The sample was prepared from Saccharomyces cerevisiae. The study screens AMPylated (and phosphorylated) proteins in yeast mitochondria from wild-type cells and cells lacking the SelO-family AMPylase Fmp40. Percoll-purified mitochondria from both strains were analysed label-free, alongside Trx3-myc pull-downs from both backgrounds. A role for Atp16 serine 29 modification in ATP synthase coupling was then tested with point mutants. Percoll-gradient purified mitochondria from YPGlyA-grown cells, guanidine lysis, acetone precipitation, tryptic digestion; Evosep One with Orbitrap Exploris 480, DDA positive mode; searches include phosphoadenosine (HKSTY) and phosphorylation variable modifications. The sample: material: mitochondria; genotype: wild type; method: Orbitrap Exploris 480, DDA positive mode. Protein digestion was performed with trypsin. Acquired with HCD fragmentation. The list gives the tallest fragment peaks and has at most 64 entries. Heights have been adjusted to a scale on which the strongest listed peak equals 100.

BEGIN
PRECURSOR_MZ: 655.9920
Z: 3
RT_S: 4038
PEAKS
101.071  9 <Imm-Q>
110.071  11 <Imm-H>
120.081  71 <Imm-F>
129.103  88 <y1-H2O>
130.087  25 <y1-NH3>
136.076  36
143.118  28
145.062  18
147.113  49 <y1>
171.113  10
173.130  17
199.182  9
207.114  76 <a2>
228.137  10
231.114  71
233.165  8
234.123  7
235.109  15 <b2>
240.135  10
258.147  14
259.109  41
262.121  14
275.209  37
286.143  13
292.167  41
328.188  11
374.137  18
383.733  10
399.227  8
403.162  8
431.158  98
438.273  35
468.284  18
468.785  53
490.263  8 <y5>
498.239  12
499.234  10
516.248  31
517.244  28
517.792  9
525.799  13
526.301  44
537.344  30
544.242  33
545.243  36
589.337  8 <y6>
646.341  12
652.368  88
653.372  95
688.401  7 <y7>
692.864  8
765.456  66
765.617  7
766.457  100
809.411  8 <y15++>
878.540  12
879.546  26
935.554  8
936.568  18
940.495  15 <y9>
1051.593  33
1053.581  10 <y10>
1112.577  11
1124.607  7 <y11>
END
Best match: SFNFSMQAIDHVVNSAAK
How sure: 95%
Lower-ranked matches: none found
Molecular formula: C86H132N24O27S | Calculated mass: 1964.9414 Da | Error: +6.5 ppm | Share of listed intensity explained: 23% | Backbone bonds with an ion: 9 of 17 | Protein: Pyruvate dehydrogenase E1 component subunit beta, mitochondrial (PDB1, P32473) | Position in protein: 118-135 | Organism: Saccharomyces cerevisiae | Order taken from the database: S1-F2, F4-Q7, D10-H11, N14-A17